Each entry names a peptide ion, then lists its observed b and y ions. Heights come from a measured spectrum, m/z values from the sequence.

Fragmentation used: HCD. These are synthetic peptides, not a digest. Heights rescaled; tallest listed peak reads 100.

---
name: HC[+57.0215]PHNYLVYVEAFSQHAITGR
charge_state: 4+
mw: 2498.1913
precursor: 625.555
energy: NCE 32
peak_mz: [175.119,232.140,266.608,298.097,323.629,327.688,333.188,405.161,435.233,446.272,461.703,508.767,511.237,517.309,532.208,544.286,592.769,608.807,642.303,646.251,654.368,658.341,702.357,706.824,739.873,742.343,782.427,789.407,809.315,845.949,869.459,922.399,927.481,1016.527,1021.467,1087.564,1216.607,1315.675]
int: [4,5,10,14,78,7,16,100,9,14,55,13,23,25,12,21,14,29,6,8,25,28,2,5,37,4,12,23,5,4,25,9,2,20,8,16,17,5]
assignment: ["y1","y2","b4++","b2","b5++","y6++","y3","b6++","y8++","y4","b7++","y9++","b8++","y5","b4","y10++","b9++","y11++","b10++","b5","y6","y12++","y18+++","b11++","y13++","b12++","y7","y14++","b6","y15++","y8","b7","y16++","y9","b8","y10","y11","y12"]

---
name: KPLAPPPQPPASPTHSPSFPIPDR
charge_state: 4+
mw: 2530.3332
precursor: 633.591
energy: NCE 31
peak_mz: [175.119,226.155,254.168,299.171,302.694,339.239,351.221,387.199,410.276,415.250,463.777,464.748,500.283,507.329,535.939,568.290,576.793,597.336,604.382,675.844,719.360,744.404,754.878,803.405,829.493,851.931,928.489,964.487,1015.521,1016.536,1152.580,1153.600,1350.680]
int: [8,2,17,3,23,2,10,12,35,8,2,6,1,41,3,18,3,19,12,5,5,4,5,29,36,100,19,1,8,5,2,2,5]
assignment: ["y1","b2","b5++","y5++","b6++","b3","b7++","y3","b4","b8++","b9++","y8++","y4","b5","y15+++","y16+++","y10++","y5","b6","y12++","y13++","y6","y14++","y15++","b8","y16++","y8","y18++","y9","b20++","y10","y22++","y12"]

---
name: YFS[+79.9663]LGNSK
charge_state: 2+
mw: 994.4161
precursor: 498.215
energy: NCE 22
peak_mz: [147.113,234.145,311.139,348.188,405.209,416.684,478.137,518.293,685.292,832.360]
int: [4,5,50,3,29,11,10,19,100,23]
assignment: ["y1","y2","b2","y3","y4","y7++","b3","y5","y6","y7"]

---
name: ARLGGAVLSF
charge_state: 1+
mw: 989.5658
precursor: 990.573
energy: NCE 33
peak_mz: [228.146,253.118,455.272,526.310,625.378,738.462,825.494]
int: [52,48,76,67,81,86,100]
assignment: ["b2","y2","b5","b6","b7","b8","b9"]

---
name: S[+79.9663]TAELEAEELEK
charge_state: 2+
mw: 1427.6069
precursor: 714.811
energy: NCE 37
peak_mz: [147.113,269.053,276.155,340.090,389.239,518.282,647.325,718.362,847.404,960.488,1089.531,1160.568]
int: [100,22,28,13,45,39,31,67,75,69,70,21]
assignment: ["y1","b2","y2","b3","y3","y4","y5","y6","y7","y8","y9","y10"]

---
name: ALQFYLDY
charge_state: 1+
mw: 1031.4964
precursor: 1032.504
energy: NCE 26
peak_mz: [182.081,185.128,313.187,410.192,460.255,573.255,623.319,736.403,851.430]
int: [7,11,91,13,64,18,100,43,62]
assignment: ["y1","b2","b3","y3","b4","y4","b5","b6","b7"]

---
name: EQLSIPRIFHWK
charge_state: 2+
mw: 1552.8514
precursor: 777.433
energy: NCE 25
peak_mz: [147.113,258.108,333.192,371.193,458.225,470.251,571.309,611.341,617.319,648.882,704.380,712.912,983.557,1084.615,1096.641,1183.673,1221.674,1296.758]
int: [11,34,75,10,7,22,7,61,10,20,82,36,100,35,20,37,87,17]
assignment: ["y1","b2","y2","b3","b4","y3","b5","b10++","y4","y10++","b11++","y11++","y7","b9","y8","y9","b10","y10"]

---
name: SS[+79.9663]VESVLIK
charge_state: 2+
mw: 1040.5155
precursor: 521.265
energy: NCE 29
peak_mz: [147.113,255.038,260.197,373.281,394.250,559.381,688.424,787.492,954.491]
int: [29,7,19,14,2,42,100,15,1]
assignment: ["y1","b2","y2","y3","y7++","y5","y6","y7","y8"]

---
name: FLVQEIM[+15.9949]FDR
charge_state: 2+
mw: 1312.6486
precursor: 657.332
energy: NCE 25
peak_mz: [175.119,261.160,290.146,360.228,437.214,477.721,488.287,527.255,583.797,584.250,617.329,697.334,730.413,826.376,877.449,954.435,1053.503,1166.587]
int: [9,100,6,20,13,17,6,40,6,22,8,33,4,58,2,78,66,3]
assignment: ["y1","b2","y2","b3","y3","y7++","b4","y8++","y9++","y4","b5","y5","b6","y6","b7","y7","y8","y9"]

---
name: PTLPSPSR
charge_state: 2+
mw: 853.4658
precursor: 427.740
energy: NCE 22
peak_mz: [199.108,272.148,312.192,328.690,359.204,446.236,543.289,656.373,757.420]
int: [21,5,14,10,1,3,100,27,14]
assignment: ["b2","y5++","b3","y6++","y3","y4","y5","y6","y7"]